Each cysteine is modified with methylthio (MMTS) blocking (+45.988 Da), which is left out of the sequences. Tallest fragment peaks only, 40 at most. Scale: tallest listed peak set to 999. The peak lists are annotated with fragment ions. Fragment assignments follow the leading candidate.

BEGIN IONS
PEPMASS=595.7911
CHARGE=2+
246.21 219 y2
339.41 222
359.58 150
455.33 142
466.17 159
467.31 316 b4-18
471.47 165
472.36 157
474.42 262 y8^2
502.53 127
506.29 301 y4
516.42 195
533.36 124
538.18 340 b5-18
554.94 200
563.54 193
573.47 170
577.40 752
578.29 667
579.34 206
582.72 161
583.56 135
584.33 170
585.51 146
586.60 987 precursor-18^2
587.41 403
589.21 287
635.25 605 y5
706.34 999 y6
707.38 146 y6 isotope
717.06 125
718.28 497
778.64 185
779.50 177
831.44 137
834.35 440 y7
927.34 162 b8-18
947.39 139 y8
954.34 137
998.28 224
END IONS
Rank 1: ENLQAEM(ox)LAR, probability 90%
Molecular formula: C48H83N15O18S | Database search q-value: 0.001 | Species: Bemisia tabaci

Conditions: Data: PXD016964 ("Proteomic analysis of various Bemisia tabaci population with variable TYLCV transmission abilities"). Organism(s): Bemisia tabaci. Experimental condition: material: whole adult insects; medium: cotton seedlings. Digestion: trypsin. MS used: LTQ Orbitrap Velos. Fragment masses are of low resolution, good to about 0.5 m/z.